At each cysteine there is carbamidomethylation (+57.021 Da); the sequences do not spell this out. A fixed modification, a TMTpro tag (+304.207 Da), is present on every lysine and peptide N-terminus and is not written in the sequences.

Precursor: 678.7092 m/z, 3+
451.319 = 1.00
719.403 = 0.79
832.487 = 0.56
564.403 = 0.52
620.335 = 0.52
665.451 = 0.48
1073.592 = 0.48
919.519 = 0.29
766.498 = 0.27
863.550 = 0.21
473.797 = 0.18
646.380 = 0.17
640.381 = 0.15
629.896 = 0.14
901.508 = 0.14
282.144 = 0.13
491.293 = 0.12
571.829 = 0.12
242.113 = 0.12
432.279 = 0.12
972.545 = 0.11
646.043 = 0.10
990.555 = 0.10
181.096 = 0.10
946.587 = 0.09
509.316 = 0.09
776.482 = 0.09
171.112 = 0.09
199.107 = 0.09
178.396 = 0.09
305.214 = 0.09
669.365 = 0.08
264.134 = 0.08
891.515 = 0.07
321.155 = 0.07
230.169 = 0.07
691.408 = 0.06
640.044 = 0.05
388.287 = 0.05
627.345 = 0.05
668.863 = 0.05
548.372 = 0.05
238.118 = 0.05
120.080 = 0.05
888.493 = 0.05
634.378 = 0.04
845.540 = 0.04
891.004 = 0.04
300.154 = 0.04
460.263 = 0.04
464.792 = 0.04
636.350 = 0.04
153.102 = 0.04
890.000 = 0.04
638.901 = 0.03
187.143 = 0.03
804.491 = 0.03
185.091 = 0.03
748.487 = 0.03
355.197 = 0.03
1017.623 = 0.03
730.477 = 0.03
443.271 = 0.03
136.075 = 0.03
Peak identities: internal PT-CO (171.11), internal PT-H2O (181.10), internal PT (199.11), internal PTT-H2O (282.14), internal PTT (300.15), intact tag (305.21), y5++ (432.28), y1+ (451.32), y6-H3PO4++ (473.80), b1+ (491.29), y7-H3PO4++ (509.32), y2+ (564.40), b2+ (620.34), y3+ (665.45), a3+ (691.41), b3+ (719.40), y4-H2O+ (748.49), y4+ (766.50), a4+ (804.49), b4+ (832.49), y5-H2O+ (845.54), y5+ (863.55), b5-H2O+ (901.51), b5+ (919.52), y6-H3PO4+ (946.59), b6-H2O+ (972.55), b6+ (990.56), y7-H3PO4+ (1017.62), b7-H3PO4+ (1073.59)
Possible sequences:
- WEVLSAT(ph)PTTIK, 99%
PTMs: phosphorylation on T7; Cleavages seen: 11 of 11; Protein: Transcription factor Sp3 (SP3, Q02447); Location: 109-120; Taxon: Homo sapiens; Observed mass: 2033.106 Da; Order taken from the database: none

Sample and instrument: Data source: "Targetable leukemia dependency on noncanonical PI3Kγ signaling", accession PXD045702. The sample was taken from Homo sapiens. Peptides were generated by digestion with trypsin. Run on Orbitrap Fusion Lumos, fragmented with HCD.